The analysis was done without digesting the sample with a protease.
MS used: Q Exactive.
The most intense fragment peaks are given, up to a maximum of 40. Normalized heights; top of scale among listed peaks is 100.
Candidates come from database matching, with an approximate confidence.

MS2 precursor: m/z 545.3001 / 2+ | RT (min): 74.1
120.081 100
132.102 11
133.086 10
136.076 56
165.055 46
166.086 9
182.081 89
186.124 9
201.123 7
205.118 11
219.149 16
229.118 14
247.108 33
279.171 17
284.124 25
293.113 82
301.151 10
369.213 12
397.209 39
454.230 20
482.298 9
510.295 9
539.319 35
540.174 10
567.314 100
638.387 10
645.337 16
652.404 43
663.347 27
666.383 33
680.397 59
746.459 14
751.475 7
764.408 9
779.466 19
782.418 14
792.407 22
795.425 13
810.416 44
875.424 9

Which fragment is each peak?
  136.08 imm. Y
  182.08 y1
  201.12 int(VE-28)
  229.12 int(VE)
  284.12 int(PDA)
  293.11 y2-18
  369.21 a4
  397.21 b4
  454.23 int(PDALG)
  482.30 a5
  510.30 b5
  539.32 a6
  567.31 b6
  652.40 a7
  680.40 b7
  751.48 a8
  779.47 b8

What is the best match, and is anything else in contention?
IPDALGLVEY - 95%

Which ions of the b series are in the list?
b4, b5, b6, b7 and b8.